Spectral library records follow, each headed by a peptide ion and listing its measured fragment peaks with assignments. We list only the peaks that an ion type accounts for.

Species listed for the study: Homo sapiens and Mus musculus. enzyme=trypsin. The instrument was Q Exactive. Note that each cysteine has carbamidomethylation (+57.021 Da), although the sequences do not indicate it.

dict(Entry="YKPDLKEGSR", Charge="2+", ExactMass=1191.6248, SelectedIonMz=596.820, peaks={84.0445: (2, "immonium E-18"), 84.0810: (11, "immonium K-17"), 86.0968: (4, "immonium L/I"), 102.0548: (2, "immonium E"), 112.0870: (1, "immonium R-17"), 136.0754: (11, "immonium Y"), 175.1189: (5, "y1"), 213.0871: (7, "internal PD"), 275.1398: (7, "b2-17"), 292.1644: (22, "b2"), 319.1712: (6, "y3"), 326.1692: (3, "internal PDL"), 345.1993: (6, "y6^2"), 402.7130: (3, "y7^2"), 442.2310: (3, "y8-18^2"), 448.2143: (5, "y4"), 451.2391: (76, "y8^2"), 506.7755: (2, "y9-17^2"), 515.2893: (11, "y9^2"), 576.3048: (6, "y5"), 587.8159: (2, "precursor-18^2"), 588.3130: (2, "precursor-18^2 isotope"), 689.3943: (16, "y6"), 804.4165: (4, "y7"), 884.4362: (2, "y8-17"), 901.4713: (100, "y8")})
Match confidence: confident

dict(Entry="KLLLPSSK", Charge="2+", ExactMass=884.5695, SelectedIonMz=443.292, peaks={70.0656: (49, "immonium P"), 84.0810: (96, "immonium K-17"), 86.0966: (34, "immonium L/I"), 101.1074: (11, "a1"), 129.1019: (100, "y1-18"), 130.0858: (8, "y1-17"), 147.1124: (13, "y1"), 216.1336: (3, "y2-18"), 224.1750: (4, "b2-18"), 225.1586: (7, "b2-17"), 234.1441: (7, "y2"), 242.1860: (5, "b2"), 254.1131: (1, "internal PSS-18"), 272.1230: (2, "internal PSS"), 321.1761: (3, "y3"), 337.2577: (2, "b3-18"), 338.2414: (4, "b3-17"), 340.2579: (2, "internal LLL"), 355.2700: (3, "b3"), 400.2170: (6, "y4-18"), 418.2282: (50, "y4"), 434.2845: (2, "precursor-18^2"), 434.7790: (10, "precursor-17^2"), 440.3572: (2, "a4"), 468.3536: (4, "b4"), 513.3018: (2, "y5-18"), 531.3135: (12, "y5"), 644.3959: (25, "y6"), 757.4799: (14, "y7")})
Match confidence: confident

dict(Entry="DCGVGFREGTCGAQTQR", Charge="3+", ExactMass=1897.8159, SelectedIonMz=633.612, peaks={133.0420: (3, "immonium C(cam)"), 159.0753: (5, "internal GT"), 175.1187: (7, "y1"), 218.0574: (3, "internal CG"), 234.0885: (3, "internal TC-28"), 248.0688: (8, "a2"), 262.0843: (7, "internal TC"), 276.0640: (18, "b2"), 315.0723: (2, "b3-18"), 333.0852: (22, "b3"), 404.1565: (7, "a4"), 404.2211: (4, "y3"), 432.1499: (3, "b4"), 532.2796: (4, "y4"), 660.3409: (9, "y6"), 705.8297: (10, "y12^2"), 725.8256: (6, "y13-17^2"), 734.3393: (100, "y13^2"), 783.8739: (17, "y14^2"), 803.3819: (5, "y15-18^2"), 803.8754: (6, "y15-17^2"), 812.3832: (91, "y15^2"), 1107.4801: (2, "y10")})
Match confidence: confident